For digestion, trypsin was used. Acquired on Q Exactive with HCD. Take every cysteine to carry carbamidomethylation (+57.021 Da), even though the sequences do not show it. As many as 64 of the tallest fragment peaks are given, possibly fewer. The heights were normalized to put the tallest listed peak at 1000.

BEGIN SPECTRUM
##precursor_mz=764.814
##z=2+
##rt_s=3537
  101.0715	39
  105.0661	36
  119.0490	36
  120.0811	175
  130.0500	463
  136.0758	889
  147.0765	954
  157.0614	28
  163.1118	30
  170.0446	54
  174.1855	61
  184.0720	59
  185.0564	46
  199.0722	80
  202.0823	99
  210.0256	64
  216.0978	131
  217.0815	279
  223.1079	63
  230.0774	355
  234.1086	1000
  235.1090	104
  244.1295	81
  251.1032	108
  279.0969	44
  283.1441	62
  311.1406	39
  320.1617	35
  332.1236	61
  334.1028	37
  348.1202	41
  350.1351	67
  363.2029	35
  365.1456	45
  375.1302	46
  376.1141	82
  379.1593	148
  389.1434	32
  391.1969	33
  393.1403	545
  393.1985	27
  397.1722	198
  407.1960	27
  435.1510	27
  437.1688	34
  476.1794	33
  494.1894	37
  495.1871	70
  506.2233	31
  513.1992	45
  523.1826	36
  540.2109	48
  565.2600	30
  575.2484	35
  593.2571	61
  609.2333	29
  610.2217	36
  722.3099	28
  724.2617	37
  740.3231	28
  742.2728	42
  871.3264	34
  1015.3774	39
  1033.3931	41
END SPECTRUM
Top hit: NDYFSDFSGVYSQ - very high
Intensity explained: 86%
Measured neutral mass: 1527.613 Da
Residues the ladder does not order: N1-D2, S5-D6, F7-G9
Interpreted peaks:
234.11 y2
147.08 y1
136.08 imm. Y
393.14 b3
130.05 y1-NH3
230.08 b2
217.08 y2-NH3
397.17 y3
120.08 imm. F
379.16 y3-H2O
216.10 y2-H2O
251.10 YS internal
235.11 FS internal
202.08 a2
376.11 b3-NH3
244.13 SGV internal
350.14 FSD internal
223.11 YS-CO internal
283.14 YF-CO internal
332.12 FSD-H2O internal
540.21 b4
375.13 b3-H2O
365.15 a3
513.20 DYFS internal
279.10 DY internal
742.27 b6
1033.39 b9
1015.38 b9-H2O
311.14 YF internal
101.07 imm. Q
724.26 b6-H2O
523.18 b4-NH3
320.16 GVY internal
437.17 SDFS internal
871.33 b7-H2O
391.20 FSGV internal
609.23 b5-H2O
407.20 SGVY internal